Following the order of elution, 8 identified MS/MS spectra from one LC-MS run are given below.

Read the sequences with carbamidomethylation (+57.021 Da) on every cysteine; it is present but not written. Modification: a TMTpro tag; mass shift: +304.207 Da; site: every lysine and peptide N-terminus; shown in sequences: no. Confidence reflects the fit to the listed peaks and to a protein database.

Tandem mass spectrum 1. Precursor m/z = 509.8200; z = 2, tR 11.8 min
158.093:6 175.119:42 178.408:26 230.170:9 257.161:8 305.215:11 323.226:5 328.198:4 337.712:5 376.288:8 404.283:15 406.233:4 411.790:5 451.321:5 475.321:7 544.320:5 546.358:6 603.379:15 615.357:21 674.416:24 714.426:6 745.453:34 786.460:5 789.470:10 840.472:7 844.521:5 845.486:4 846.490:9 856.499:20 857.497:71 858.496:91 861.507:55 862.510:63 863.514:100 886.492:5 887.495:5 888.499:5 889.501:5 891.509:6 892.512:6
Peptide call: VAAGAAVR [confident]
Monoisotopic mass: 1017.6256 Da
Matched intensity: 29%
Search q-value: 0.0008
Residues whose order the peaks leave open: none
Matched peaks: [(158.093, "y1-NH3"), (175.119, "y1"), (257.161, "y2-NH3"), (305.215, "whole tag"), (328.198, "y3-NH3"), (376.288, "a1"), (404.283, "b1"), (475.321, "b2"), (544.320, "y6"), (546.358, "b3"), (603.379, "b4"), (615.357, "y7"), (674.416, "b5"), (745.453, "b6"), (844.521, "b7")]

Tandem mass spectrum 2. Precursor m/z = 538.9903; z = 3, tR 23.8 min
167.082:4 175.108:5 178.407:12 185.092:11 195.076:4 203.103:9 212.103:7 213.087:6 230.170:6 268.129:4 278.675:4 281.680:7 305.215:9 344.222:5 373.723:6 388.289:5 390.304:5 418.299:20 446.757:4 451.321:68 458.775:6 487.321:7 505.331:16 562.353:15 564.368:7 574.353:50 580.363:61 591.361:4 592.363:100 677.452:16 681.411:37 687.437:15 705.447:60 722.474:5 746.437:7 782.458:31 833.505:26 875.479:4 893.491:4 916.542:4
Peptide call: ISSLQTTEK [confident]
Monoisotopic mass: 1613.9485 Da
Matched intensity: 87%
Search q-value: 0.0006
Residues whose order the peaks leave open: none
Matched peaks: [(175.108, "internal TT-CO"), (185.092, "internal TT-H2O"), (203.103, "internal TT"), (281.680, "y2-H2O 2+"), (305.215, "whole tag"), (390.304, "a1"), (418.299, "b1"), (446.757, "y5-H2O 2+"), (451.321, "y1"), (487.321, "b2-H2O"), (505.331, "b2"), (562.353, "y2-H2O"), (564.368, "a3"), (574.353, "b3-H2O"), (580.363, "y2"), (592.363, "b3"), (677.452, "a4"), (681.411, "y3"), (687.437, "b4-H2O"), (705.447, "b4"), (782.458, "y4"), (833.505, "b5"), (893.491, "y5-NH3"), (916.542, "b6-H2O")]

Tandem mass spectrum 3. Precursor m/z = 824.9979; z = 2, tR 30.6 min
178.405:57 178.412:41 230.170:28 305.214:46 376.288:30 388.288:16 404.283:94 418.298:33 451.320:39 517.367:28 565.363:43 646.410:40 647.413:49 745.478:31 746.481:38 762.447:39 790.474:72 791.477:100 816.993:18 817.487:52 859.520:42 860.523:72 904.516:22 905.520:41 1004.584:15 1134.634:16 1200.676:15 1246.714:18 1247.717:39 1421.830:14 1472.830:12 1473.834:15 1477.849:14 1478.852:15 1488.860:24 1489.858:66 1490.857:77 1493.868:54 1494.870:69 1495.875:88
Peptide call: VLEVNPQNK [confident]
Monoisotopic mass: 1647.9805 Da
Matched intensity: 30%
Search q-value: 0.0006
Residues whose order the peaks leave open: P6-Q7
Matched peaks: [(305.214, "whole tag"), (376.288, "a1"), (404.283, "b1"), (451.320, "y1"), (517.367, "b2"), (565.363, "y2"), (646.410, "b3"), (745.478, "b4"), (790.474, "y4"), (859.520, "b5"), (904.516, "y5")]

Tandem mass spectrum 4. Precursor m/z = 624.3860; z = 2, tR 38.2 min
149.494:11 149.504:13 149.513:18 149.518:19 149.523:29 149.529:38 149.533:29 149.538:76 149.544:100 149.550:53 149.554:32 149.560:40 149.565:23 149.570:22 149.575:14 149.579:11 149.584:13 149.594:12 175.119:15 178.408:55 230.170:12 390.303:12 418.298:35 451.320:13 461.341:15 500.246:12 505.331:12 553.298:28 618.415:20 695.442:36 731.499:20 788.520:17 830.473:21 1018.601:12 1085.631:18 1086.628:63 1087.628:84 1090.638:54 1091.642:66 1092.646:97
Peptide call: LSIIGPTSR [probable]
Monoisotopic mass: 1246.7570 Da
Matched intensity: 13%
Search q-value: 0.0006
Residues whose order the peaks leave open: P6-S8
Matched peaks: [(175.119, "y1"), (390.303, "a1"), (418.298, "b1"), (500.246, "y5-NH3"), (505.331, "b2"), (618.415, "b3"), (731.499, "b4"), (788.520, "b5"), (830.473, "y8")]

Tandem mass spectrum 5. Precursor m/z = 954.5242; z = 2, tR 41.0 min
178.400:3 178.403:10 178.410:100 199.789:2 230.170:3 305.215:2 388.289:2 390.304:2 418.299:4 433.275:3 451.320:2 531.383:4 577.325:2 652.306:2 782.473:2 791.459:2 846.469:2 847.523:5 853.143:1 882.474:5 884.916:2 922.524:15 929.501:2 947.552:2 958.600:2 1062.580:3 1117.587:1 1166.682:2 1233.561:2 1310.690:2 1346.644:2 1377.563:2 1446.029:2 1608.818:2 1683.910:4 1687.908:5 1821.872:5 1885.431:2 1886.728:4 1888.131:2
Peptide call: QGSTIGVDFTM[Oxidation]K [probable]
Monoisotopic mass: 1907.0319 Da
Matched intensity: 18%
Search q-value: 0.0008
Residues whose order the peaks leave open: G2-S3, T4-I5, G6-V7, F9-T10
Matched peaks: [(305.215, "whole tag"), (433.275, "b1"), (451.320, "y1"), (577.325, "b3"), (782.473, "y4-CH4SO"), (791.459, "b5"), (846.469, "y4"), (922.524, "precursor-CH4SO 2+"), (947.552, "b7"), (1062.580, "b8"), (1117.587, "y7"), (1166.682, "y8-CH4SO"), (1310.690, "b10")]

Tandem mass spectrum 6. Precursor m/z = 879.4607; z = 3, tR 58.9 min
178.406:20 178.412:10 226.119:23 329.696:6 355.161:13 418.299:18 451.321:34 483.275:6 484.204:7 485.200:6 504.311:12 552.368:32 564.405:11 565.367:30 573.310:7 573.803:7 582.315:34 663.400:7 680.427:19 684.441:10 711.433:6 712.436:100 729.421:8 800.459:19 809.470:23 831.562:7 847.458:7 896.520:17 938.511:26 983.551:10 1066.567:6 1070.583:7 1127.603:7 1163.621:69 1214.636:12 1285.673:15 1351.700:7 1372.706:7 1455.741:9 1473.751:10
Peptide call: LFFPSSSGSASTPQEEQTK [confident]
Monoisotopic mass: 2635.3627 Da
Matched intensity: 83%
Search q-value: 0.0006
Residues whose order the peaks leave open: P4-S5
Matched peaks: [(226.119, "internal PQ"), (355.161, "internal PQE"), (418.299, "b1"), (451.321, "y1"), (484.204, "internal PQEE"), (552.368, "y2"), (565.367, "b2"), (573.310, "y7-H2O 2+"), (573.803, "y7-NH3 2+"), (582.315, "y7 2+"), (663.400, "y3-NH3"), (680.427, "y3"), (684.441, "a3"), (712.436, "b3"), (809.470, "y4"), (896.520, "b5"), (938.511, "y5"), (983.551, "b6"), (1066.567, "y6"), (1070.583, "b7"), (1127.603, "b8"), (1163.621, "y7"), (1214.636, "b9"), (1285.673, "b10"), (1351.700, "y9"), (1372.706, "b11"), (1455.741, "b12-H2O"), (1473.751, "b12")]

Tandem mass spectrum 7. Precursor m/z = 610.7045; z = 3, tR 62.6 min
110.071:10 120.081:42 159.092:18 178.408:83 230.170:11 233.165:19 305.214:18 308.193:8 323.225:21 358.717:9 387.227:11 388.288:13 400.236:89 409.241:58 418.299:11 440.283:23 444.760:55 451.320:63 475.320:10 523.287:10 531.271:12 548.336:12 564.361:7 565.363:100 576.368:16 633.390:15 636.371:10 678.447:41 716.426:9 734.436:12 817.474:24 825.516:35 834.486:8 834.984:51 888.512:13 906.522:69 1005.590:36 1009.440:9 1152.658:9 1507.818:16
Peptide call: LGTGTTAVFINK [confident]
Monoisotopic mass: 1829.0908 Da
Matched intensity: 49%
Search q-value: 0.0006
Residues whose order the peaks leave open: T6-A7
Matched peaks: [(120.081, "immonium F"), (305.214, "whole tag"), (418.299, "b1"), (451.320, "y1"), (475.320, "b2"), (548.336, "y2-NH3"), (565.363, "y2"), (576.368, "b3"), (633.390, "b4"), (678.447, "y3"), (716.426, "b5-H2O"), (734.436, "b5"), (817.474, "b6-H2O"), (825.516, "y4"), (888.512, "b7-H2O"), (906.522, "b7"), (1005.590, "b8"), (1152.658, "b9")]

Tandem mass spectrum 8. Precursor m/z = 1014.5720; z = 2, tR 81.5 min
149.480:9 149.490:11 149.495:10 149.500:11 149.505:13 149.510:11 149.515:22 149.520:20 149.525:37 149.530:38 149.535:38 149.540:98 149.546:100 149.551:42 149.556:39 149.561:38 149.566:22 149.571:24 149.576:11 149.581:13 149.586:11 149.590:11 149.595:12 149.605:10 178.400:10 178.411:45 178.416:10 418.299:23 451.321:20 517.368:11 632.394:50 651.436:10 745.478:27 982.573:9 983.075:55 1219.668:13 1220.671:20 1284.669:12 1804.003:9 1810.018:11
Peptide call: LVDLPCVM[Oxidation]ESLK [probable]
Monoisotopic mass: 2027.1292 Da
Matched intensity: 17%
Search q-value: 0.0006
Residues whose order the peaks leave open: P5-E9, S10-L11
Matched peaks: [(418.299, "b1"), (451.321, "y1"), (517.368, "b2"), (632.394, "b3"), (651.436, "y3"), (745.478, "b4"), (982.573, "precursor-CH4SO 2+"), (1219.668, "y8-CH4SO")]

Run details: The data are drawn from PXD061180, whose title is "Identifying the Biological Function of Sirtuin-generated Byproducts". The sample material stems from Homo sapiens. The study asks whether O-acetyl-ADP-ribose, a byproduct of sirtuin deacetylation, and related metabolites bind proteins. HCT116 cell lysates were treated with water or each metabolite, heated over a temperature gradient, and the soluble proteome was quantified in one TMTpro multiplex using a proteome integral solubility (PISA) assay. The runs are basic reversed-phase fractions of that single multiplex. Conditions of this sample: strain: HCT116; material: cell lysate; extract: soluble fraction after 48-58 °C heat gradient; multiplexed treatments: water control, O-acetyl-ADP-ribose, ADP-ribose, nicotinamide, NAD, AMP (1 mM each). Proteolytic enzyme: trypsin. Acquisition details: instrument Orbitrap Fusion Lumos, fragmentation HCD.